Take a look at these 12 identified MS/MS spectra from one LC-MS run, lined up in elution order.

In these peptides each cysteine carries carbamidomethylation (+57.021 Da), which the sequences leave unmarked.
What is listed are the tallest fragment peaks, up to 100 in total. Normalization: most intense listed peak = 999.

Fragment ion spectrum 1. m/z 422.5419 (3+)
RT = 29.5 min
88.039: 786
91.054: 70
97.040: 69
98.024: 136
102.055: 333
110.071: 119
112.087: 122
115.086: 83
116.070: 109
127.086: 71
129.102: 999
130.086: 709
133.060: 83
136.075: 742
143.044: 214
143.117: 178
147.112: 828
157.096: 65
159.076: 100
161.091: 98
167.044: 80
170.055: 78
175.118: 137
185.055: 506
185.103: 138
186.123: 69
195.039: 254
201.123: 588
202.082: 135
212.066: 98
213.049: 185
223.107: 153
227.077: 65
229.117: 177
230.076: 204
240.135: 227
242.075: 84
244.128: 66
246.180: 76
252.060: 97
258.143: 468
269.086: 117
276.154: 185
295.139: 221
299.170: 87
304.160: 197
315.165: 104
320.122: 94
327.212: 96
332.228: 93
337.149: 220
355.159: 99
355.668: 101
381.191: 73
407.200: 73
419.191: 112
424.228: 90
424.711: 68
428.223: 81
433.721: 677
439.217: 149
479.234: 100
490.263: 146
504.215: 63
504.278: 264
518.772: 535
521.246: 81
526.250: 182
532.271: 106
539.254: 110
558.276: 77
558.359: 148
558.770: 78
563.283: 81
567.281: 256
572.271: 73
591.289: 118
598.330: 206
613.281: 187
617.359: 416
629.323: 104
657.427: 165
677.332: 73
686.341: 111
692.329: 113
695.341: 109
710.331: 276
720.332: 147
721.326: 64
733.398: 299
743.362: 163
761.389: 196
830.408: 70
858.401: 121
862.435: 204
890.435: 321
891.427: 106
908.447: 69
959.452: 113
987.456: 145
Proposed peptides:
  DNGIRPSSYEK: 0.99
Marked peaks:
88.039	a1
102.055	E immonium
112.087	R-NH3 immonium
129.102	y1-H2O
130.086	y1-NH3
136.075	Y immonium
147.112	y1
202.082	a2
212.066	b2-H2O
213.049	b2-NH3
230.076	b2
258.143	y2-H2O
269.086	b3-H2O
276.154	y2
327.212	internal-GIR
355.668	y6++
424.711	y7-H2O++
428.223	internal-RPSS
433.721	y7++
439.217	y3
490.263	y8++
518.772	y9++
526.250	y4
539.254	b5-NH3
567.281	y10-NH3++
613.281	y5
692.329	y6-H2O
710.331	y6

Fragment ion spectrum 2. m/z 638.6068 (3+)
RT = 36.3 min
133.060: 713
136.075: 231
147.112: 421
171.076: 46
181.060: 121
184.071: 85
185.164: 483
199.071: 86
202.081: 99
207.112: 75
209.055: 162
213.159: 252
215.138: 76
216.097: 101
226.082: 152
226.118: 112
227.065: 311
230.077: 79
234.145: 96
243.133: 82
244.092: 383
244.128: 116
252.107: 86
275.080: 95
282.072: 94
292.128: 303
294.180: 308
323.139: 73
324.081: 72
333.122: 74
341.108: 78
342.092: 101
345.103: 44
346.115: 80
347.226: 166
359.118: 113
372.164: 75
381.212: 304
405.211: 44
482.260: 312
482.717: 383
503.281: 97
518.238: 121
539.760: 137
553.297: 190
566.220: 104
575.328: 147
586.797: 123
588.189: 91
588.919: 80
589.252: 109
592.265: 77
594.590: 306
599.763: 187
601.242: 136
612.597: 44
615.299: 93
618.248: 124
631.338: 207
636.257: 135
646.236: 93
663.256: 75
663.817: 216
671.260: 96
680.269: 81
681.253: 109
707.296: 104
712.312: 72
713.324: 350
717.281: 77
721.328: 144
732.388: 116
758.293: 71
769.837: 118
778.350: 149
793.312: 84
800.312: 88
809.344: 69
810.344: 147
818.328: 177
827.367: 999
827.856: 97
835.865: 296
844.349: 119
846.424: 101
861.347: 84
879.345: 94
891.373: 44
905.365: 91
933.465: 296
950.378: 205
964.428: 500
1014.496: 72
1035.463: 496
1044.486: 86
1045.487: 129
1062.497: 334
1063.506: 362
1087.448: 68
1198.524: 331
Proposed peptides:
  DQDNDKYAHNCATSFK: 0.99
Marked peaks:
136.075	Y immonium
147.112	y1
202.081	internal-DN-CO
216.097	a2
226.082	b2-H2O
227.065	b2-NH3
230.077	internal-DN
244.092	b2
244.128	internal-DK
252.107	internal-HN
275.080	internal-NC
294.180	y2
333.122	internal-CAT
341.108	b3-H2O
342.092	b3-NH3
345.103	internal-DND
346.115	internal-NCA
359.118	b3
372.164	internal-YAH
381.212	y3
482.260	y4
482.717	y8++
518.238	y9++
553.297	y5
588.189	b5
599.763	y10++
601.242	b10++
663.817	y11++
681.253	b11++
713.324	y6
721.328	y12++
758.293	b13-H2O++
769.837	y13-NH3++
778.350	y13++
810.344	y7-NH3
827.367	y7
835.865	y14++
879.345	b7
891.373	y15-NH3++
950.378	b8
964.428	y8
1035.463	y9
1087.448	b9
1198.524	y10

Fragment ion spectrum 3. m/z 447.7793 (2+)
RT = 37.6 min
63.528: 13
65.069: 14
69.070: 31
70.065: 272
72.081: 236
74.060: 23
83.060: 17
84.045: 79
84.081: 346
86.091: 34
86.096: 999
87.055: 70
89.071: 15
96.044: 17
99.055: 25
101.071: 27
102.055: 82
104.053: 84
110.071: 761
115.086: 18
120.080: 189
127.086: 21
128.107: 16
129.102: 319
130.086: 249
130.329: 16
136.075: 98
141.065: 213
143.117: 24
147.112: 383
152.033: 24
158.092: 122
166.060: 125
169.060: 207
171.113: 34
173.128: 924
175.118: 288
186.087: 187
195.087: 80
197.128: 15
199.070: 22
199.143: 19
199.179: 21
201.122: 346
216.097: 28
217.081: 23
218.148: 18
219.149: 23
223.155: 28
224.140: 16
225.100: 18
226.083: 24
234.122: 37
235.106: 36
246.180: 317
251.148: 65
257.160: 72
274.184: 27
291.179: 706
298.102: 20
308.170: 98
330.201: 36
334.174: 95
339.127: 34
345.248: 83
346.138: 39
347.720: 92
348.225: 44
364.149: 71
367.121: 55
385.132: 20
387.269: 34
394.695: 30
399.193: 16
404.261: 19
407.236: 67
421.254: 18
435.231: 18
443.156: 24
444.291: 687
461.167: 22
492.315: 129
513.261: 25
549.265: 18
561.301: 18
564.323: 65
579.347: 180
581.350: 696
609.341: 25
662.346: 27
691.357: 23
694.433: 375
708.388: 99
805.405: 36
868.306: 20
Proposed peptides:
  SIIHGIVR: 0.99
Marked peaks:
72.081	V immonium
86.096	L/I immonium
110.071	H immonium
143.117	internal-GI-CO
158.092	y1-NH3
171.113	internal-GI
173.128	a2
175.118	y1
195.087	internal-HG
201.122	b2
223.155	internal-IH-CO
251.148	internal-IH
257.160	y2-NH3
274.184	y2
291.179	y5++
308.170	internal-IHG
347.720	y6++
387.269	y3
404.261	y7++
407.236	internal-HGIV
421.254	internal-IIHG
444.291	y4
564.323	y5-NH3
581.350	y5
694.433	y6

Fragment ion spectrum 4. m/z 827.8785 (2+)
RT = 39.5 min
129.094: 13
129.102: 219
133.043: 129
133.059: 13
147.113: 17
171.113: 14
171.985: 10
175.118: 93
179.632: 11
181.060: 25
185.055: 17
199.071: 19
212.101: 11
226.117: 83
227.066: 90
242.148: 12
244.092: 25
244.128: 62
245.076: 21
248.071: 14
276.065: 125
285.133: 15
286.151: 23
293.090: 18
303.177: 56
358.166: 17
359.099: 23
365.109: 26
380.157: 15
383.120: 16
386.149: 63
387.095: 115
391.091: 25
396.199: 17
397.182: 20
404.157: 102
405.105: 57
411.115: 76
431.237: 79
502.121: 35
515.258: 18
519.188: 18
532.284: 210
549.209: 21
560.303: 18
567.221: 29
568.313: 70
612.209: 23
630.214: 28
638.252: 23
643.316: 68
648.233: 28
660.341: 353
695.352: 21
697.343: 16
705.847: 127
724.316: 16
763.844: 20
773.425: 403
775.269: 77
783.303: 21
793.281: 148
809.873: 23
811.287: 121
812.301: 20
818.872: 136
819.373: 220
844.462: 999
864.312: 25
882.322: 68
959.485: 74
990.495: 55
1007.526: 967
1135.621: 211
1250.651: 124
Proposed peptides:
  EDCDKYALQTQQR: 0.99
Marked peaks:
133.043	C(cam) immonium
175.118	y1
227.066	b2-H2O
242.148	internal-LQ
244.128	internal-DK
245.076	b2
248.071	internal-DC-CO
276.065	internal-DC
286.151	y2-NH3
303.177	y2
387.095	b3-H2O
391.091	internal-DCD
404.157	internal-CDK
405.105	b3
431.237	y3
502.121	b4-H2O
515.258	y4-NH3
519.188	internal-DCDK
532.284	y4
567.221	internal-CDKY
568.313	y9++
630.214	b5-H2O
643.316	y5-NH3
648.233	b5
660.341	y5
705.847	y11++
773.425	y6
793.281	b6-H2O
811.287	b6
818.872	precursor-H2O++
819.373	precursor-H2O++ M+1
844.462	y7
864.312	b7-H2O
882.322	b7
990.495	y8-NH3
1007.526	y8
1135.621	y9
1250.651	y10

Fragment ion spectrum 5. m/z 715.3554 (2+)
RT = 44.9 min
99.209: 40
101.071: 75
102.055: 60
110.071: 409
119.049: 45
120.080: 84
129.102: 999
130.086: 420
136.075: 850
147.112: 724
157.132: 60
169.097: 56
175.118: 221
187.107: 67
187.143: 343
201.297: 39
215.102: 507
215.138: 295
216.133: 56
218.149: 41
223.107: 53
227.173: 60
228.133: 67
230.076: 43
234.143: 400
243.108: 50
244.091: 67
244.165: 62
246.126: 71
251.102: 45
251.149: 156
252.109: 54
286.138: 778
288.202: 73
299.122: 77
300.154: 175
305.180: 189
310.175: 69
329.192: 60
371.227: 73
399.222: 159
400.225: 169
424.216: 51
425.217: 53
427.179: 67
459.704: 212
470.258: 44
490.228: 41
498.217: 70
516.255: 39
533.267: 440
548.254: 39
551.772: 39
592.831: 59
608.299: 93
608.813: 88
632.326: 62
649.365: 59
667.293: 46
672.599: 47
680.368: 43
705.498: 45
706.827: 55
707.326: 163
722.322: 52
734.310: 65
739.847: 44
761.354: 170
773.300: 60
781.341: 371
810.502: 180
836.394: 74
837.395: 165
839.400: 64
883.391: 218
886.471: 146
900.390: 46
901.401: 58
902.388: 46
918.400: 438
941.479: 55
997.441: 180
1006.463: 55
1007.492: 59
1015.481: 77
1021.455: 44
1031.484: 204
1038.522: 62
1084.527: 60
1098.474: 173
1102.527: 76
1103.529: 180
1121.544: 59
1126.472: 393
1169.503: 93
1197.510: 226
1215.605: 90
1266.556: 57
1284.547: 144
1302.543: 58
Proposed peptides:
  VDALLHNQDNYK: 0.99
Marked peaks:
101.071	Q immonium
110.071	H immonium
129.102	y1-H2O
130.086	y1-NH3
136.075	Y immonium
147.112	y1
187.107	a2
215.102	b2
227.173	internal-LL
230.076	internal-DN
243.108	internal-NQ
244.091	internal-QD
251.149	internal-LH
252.109	internal-HN
286.138	b3
300.154	internal-DAL
310.175	y2
371.227	a4
399.222	b4
424.216	y3
459.704	y7++
551.772	b10-H2O++
608.299	y10++
649.365	b6
667.293	y5
781.341	y6
900.390	y7-H2O
918.400	y7
1031.484	y8
1102.527	b10-H2O
1215.605	y10
1266.556	b11-NH3

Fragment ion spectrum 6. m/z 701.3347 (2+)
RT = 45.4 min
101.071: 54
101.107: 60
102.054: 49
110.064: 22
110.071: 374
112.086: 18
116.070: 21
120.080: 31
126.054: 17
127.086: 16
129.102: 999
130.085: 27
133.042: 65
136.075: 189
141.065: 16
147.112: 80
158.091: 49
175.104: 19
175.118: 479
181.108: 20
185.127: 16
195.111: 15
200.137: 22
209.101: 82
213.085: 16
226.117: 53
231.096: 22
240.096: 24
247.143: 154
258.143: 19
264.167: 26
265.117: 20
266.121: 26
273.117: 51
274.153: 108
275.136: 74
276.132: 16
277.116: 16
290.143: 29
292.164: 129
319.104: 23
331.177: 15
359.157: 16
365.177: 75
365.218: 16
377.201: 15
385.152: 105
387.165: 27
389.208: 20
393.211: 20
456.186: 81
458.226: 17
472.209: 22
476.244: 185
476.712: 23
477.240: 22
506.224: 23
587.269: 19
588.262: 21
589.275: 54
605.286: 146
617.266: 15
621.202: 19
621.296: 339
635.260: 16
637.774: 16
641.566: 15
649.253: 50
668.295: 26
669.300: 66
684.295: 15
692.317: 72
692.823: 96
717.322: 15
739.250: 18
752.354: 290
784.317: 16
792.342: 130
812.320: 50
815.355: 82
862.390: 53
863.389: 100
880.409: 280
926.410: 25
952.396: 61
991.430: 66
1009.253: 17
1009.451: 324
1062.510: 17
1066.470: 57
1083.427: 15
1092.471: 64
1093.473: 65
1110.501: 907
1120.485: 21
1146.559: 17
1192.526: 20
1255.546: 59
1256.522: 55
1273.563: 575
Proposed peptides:
  KYTEQFESVDR: 0.99
Marked peaks:
101.071	Q immonium
101.107	a1
102.054	E immonium
112.086	R-NH3 immonium
120.080	F immonium
136.075	Y immonium
158.091	y1-NH3
175.118	y1
213.085	internal-TE-H2O
231.096	internal-TE
264.167	a2
265.117	internal-YT
273.117	y2-NH3
274.153	b2-H2O
275.136	b2-NH3
276.132	internal-QF
277.116	internal-FE
290.143	y2
292.164	b2
359.157	internal-TEQ
365.218	a3
389.208	y3
393.211	b3
476.244	y4
506.224	internal-TEQF
588.262	y5-NH3
605.286	y5
692.823	precursor-NH3++
752.354	y6
863.389	y7-NH3
880.409	y7
1009.451	y8
1093.473	y9-NH3
1110.501	y9
1255.546	y10-H2O
1273.563	y10

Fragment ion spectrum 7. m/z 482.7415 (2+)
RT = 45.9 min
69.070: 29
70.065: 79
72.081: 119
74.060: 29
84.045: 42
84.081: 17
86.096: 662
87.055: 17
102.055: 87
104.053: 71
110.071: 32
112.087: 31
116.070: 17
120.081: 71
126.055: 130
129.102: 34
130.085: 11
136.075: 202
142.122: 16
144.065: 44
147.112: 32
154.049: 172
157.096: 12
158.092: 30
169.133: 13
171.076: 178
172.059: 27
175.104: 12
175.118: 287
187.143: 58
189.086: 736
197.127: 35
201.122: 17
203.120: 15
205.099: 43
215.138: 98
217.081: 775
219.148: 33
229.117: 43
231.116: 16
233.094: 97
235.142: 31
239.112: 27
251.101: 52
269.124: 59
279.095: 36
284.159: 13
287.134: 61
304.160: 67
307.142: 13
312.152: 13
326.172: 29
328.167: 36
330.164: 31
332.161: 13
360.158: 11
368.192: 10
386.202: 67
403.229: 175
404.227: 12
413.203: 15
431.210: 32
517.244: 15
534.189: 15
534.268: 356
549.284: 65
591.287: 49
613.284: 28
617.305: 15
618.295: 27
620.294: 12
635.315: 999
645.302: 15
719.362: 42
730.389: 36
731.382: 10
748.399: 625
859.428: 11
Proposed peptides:
  SEITMVER: 0.99
Marked peaks:
72.081	V immonium
74.060	T immonium
84.045	E-H2O immonium
86.096	L/I immonium
102.055	E immonium
104.053	M immonium
112.087	R-NH3 immonium
158.092	y1-NH3
175.118	y1
187.143	internal-IT-CO
189.086	a2
197.127	internal-IT-H2O
201.122	internal-VE-CO
203.120	internal-MV-CO
205.099	internal-TM-CO
215.138	internal-IT
217.081	b2
229.117	internal-VE
231.116	internal-MV
233.094	internal-TM
287.134	y2-NH3
304.160	y2
312.152	b3-H2O
330.164	b3
332.161	internal-TMV
360.158	internal-MVE
386.202	y3-NH3
403.229	y3
413.203	b4-H2O
431.210	b4
517.244	y4-NH3
534.268	y4
617.305	y5-H2O
618.295	y5-NH3
635.315	y5
730.389	y6-H2O
748.399	y6
859.428	y7-H2O

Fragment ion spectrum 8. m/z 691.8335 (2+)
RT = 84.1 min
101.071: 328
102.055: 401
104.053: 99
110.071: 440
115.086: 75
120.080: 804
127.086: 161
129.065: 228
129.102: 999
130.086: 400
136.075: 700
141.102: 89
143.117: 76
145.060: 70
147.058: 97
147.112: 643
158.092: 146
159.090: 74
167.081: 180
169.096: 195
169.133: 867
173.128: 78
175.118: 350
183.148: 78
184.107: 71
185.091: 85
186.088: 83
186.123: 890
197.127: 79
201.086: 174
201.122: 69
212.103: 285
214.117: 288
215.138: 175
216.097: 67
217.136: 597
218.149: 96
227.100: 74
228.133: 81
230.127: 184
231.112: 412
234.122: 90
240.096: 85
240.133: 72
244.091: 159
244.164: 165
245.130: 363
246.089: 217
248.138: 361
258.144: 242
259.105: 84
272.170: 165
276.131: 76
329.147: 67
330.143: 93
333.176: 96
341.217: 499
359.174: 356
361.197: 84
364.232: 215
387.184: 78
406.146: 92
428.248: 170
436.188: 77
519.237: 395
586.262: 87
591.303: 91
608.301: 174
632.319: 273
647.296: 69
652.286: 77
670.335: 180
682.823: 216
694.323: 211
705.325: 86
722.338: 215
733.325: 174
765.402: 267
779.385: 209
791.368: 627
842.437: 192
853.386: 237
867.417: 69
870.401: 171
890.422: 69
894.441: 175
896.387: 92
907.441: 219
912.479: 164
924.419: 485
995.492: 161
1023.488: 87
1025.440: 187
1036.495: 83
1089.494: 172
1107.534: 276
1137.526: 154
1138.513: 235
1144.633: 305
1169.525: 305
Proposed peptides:
  QFAEQFLNEEK: 0.99
Marked peaks:
101.071	a1
102.055	E immonium
120.080	F immonium
129.102	y1-H2O
130.086	y1-NH3
147.112	y1
248.138	a2
258.144	y2-H2O
259.105	b2-NH3
276.131	b2
330.143	b3-NH3
387.184	y3-H2O
519.237	y4
586.262	b5-H2O
632.319	y5
682.823	precursor-H2O++
733.325	b6-H2O
779.385	y6
890.422	y7-NH3
907.441	y7
1036.495	y8
1089.494	b9-H2O
1107.534	y9

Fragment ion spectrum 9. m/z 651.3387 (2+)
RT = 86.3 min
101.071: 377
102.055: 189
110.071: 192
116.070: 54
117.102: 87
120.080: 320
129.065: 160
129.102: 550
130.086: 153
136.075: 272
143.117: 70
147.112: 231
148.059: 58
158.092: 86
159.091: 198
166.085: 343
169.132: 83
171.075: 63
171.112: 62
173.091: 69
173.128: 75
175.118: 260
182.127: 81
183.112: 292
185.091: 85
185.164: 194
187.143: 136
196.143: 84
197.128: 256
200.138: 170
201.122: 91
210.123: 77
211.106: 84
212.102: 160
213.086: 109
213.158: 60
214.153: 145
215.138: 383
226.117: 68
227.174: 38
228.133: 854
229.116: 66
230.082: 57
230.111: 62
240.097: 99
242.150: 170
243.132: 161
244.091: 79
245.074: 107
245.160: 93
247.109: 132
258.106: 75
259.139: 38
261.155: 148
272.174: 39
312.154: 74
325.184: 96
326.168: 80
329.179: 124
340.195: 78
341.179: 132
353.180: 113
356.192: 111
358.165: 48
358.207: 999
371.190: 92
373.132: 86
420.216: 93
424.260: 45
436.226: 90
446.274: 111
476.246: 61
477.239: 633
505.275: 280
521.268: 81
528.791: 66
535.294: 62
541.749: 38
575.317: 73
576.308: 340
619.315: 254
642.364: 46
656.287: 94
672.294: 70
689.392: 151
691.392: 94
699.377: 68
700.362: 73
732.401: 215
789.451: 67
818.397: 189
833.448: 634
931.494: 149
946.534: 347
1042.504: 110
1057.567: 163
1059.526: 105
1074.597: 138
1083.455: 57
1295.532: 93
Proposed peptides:
  IEQINEEWLK: 0.90
Marked peaks:
101.071	Q immonium
102.055	E immonium
129.102	y1-H2O
130.086	y1-NH3
147.112	y1
159.091	W immonium
215.138	a2
243.132	b2
353.180	b3-H2O
371.190	b3
446.274	y3
521.268	y8-H2O++
575.317	y4
818.397	y6
931.494	y7
1042.504	y8-NH3
1059.526	y8
Apparently also in the isolation window: GAVQITLNFPNK [z=2] - b2 129.065, b3 228.133, y2 261.155, b4 356.192, y3 358.207, y4 505.275, y5 619.315, y6 732.401, y7 833.448, y8 946.534

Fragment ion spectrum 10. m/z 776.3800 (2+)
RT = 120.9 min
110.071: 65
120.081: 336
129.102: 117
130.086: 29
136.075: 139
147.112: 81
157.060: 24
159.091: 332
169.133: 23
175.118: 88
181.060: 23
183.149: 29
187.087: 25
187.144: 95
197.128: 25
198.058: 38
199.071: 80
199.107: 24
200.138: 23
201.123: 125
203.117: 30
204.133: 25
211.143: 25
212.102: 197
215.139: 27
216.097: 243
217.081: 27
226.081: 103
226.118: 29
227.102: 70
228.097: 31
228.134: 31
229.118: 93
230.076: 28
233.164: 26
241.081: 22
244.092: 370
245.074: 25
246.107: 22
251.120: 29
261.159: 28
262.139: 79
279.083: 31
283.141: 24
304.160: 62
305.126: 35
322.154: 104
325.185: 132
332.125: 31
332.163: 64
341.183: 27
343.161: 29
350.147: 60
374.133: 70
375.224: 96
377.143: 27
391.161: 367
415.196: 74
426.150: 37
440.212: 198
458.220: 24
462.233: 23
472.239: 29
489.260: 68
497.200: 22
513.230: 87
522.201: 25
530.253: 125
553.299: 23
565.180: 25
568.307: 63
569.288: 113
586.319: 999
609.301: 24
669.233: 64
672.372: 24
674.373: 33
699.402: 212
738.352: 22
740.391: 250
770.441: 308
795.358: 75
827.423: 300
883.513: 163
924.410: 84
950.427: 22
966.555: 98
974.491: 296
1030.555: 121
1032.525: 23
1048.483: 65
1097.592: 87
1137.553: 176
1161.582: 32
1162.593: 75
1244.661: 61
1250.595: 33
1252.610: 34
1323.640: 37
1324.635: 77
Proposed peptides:
  NEFMM(+15.99)IALPNLDK: 0.99
Marked peaks:
120.081	F immonium
129.102	y1-H2O
130.086	y1-NH3
147.112	y1
183.149	internal-LP-CO
200.138	internal-NL-CO
201.123	internal-LD-CO
211.143	internal-LP
212.102	internal-PN
216.097	a2
226.081	b2-H2O
228.134	internal-NL
229.118	internal-LD
244.092	b2
262.139	y2
279.083	internal-MM(+15.99)
325.185	internal-LPN
332.163	internal-M(+15.99)IA
343.161	internal-NLD
374.133	b3-NH3
375.224	y3
391.161	b3
426.150	internal-FMM(+15.99)
440.212	internal-PNLD
472.239	y4-NH3
489.260	y4
522.201	b4
568.307	y5-H2O
569.288	y5-NH3
586.319	y5
669.233	b5
699.402	y6
770.441	y7
883.513	y8
966.555	y9-CH4SO
1030.555	y9
1097.592	y10-CH4SO
1161.582	y10
1244.661	y11-CH4SO

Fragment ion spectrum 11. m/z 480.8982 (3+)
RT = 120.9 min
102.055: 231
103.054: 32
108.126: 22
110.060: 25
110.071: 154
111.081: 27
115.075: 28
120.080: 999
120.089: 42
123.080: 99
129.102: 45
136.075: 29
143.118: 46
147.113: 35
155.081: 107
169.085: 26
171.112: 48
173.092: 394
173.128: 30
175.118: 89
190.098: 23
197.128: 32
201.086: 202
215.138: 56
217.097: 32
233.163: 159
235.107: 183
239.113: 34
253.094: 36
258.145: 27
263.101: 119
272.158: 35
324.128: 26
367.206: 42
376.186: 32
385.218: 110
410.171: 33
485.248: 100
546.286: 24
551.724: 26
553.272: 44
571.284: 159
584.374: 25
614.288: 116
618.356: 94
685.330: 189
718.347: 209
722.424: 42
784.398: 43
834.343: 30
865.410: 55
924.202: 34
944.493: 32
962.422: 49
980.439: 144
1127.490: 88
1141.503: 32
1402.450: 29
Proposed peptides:
  AELFDFFADHTK: 0.99
Marked peaks:
102.055	E immonium
110.071	H immonium
120.080	F immonium
129.102	y1-H2O
147.113	y1
173.092	a2
201.086	b2
235.107	internal-FD-CO
239.113	internal-HT
253.094	internal-DH
263.101	internal-FD
324.128	internal-ADH
367.206	y3-H2O
376.186	internal-LFD
385.218	y3
410.171	internal-FDF
553.272	y5-H2O
571.284	y5
685.330	y11++
718.347	y6
865.410	y7
962.422	y8-H2O
980.439	y8

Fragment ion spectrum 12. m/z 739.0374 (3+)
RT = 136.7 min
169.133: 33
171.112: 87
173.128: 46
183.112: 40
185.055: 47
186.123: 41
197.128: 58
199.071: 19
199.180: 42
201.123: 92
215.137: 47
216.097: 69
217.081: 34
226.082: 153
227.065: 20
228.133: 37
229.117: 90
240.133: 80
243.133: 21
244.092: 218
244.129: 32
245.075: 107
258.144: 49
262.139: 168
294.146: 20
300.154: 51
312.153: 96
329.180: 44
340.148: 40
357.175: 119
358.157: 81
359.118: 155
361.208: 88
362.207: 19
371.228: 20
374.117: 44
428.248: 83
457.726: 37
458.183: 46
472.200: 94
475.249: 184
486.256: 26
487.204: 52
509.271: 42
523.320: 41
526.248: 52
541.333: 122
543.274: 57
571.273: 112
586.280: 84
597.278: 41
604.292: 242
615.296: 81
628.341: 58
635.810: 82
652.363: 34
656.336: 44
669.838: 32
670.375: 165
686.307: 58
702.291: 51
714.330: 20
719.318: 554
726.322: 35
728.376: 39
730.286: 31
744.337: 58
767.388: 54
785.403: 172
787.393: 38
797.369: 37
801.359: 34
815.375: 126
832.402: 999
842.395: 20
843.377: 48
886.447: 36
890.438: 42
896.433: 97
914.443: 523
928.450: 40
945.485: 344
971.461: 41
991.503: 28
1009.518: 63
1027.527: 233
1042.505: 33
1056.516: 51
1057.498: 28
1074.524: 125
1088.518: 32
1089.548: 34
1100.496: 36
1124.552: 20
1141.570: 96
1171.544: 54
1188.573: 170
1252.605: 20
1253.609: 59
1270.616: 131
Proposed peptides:
  VAEKIEDEINEILDENVDK: 0.99
Marked peaks:
171.112	b2
201.123	internal-LD-CO
215.137	internal-IE-CO
216.097	internal-NE-CO
217.081	internal-ED-CO
226.082	internal-NE-H2O
227.065	internal-ED-H2O
228.133	internal-IN
229.117	internal-LD
240.133	internal-EK-H2O
243.133	internal-IE
244.092	internal-NE
244.129	y2-H2O
245.075	internal-ED
258.144	internal-EK
262.139	y2
300.154	b3
329.180	internal-AEK
340.148	internal-IED-H2O
357.175	internal-EIN
358.157	internal-IED
359.118	internal-DEN
361.208	y3
371.228	internal-EKI
374.117	internal-EDE
428.248	b4
457.726	b8++
472.200	internal-DEIN
475.249	y4
486.256	internal-KIED
487.204	internal-IEDE
523.320	b5-H2O
541.333	b5
586.280	y5-H2O
604.292	y5
635.810	b11++
652.363	b6-H2O
670.375	b6
702.291	y6-NH3
719.318	y6
767.388	b7-H2O
785.403	b7
815.375	y7-NH3
832.402	y7
886.447	a8
896.433	b8-H2O
914.443	b8
945.485	y8
1009.518	b9-H2O
1027.527	b9
1056.516	y9-H2O
1057.498	y9-NH3
1074.524	y9
1124.552	b10-NH3
1141.570	b10
1171.544	y10-NH3
1188.573	y10
1252.605	b11-H2O
1270.616	b11

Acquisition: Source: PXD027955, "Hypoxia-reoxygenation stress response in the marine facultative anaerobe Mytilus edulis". The sample comes from Mytilus edulis. Sample conditions: material: digestive gland mitochondria; extract: phosphoprotein enrichment; treatment: hypoxia-reoxygenation (10 min anoxia, 15 min reoxygenation). Proteolysis was carried out with trypsin. For these measurements the instrument was Q Exactive.